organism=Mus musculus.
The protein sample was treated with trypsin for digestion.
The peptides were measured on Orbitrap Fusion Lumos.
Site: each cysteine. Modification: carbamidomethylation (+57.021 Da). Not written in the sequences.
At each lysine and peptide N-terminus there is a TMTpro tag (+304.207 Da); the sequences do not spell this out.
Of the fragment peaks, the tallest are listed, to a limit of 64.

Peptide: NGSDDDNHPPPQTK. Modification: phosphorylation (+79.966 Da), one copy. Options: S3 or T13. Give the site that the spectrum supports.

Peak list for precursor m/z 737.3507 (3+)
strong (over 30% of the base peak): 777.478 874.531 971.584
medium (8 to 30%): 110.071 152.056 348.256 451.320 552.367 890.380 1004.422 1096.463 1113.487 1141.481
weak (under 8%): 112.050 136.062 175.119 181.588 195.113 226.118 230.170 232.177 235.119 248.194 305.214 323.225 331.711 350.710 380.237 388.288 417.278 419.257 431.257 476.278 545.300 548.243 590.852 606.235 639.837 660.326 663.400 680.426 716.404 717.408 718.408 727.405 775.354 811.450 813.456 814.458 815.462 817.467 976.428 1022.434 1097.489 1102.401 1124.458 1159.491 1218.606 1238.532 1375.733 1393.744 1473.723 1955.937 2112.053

The modified residue is S3: NGS(+79.97)DDDNHPPPQTK. Judged by y4 at 777.478, y5 at 874.531 and y6 at 971.584, the fit is to S3 and not to T13.

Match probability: 99%
Ions assigned:
* 110.071 = immonium H
* 195.113 = int(PP)
* 226.118 = int(PQ)
* 235.119 = int(HP)
* 305.214 = cleaved tag
* 331.711 = y3-18^2+
* 380.237 = y4-18^2+
* 419.257 = b1
* 451.320 = y1
* 476.278 = b2
* 545.300 = b3-98
* 552.367 = y2
* 660.326 = b4-98
* 663.400 = y3-17
* 680.426 = y3
* 775.354 = b5-98
* 777.478 = y4
* 874.531 = y5
* 890.380 = b6-98
* 971.584 = y6
* 1004.422 = b7-98
* 1102.401 = b7
* 1141.481 = b8-98
* 1238.532 = b9-98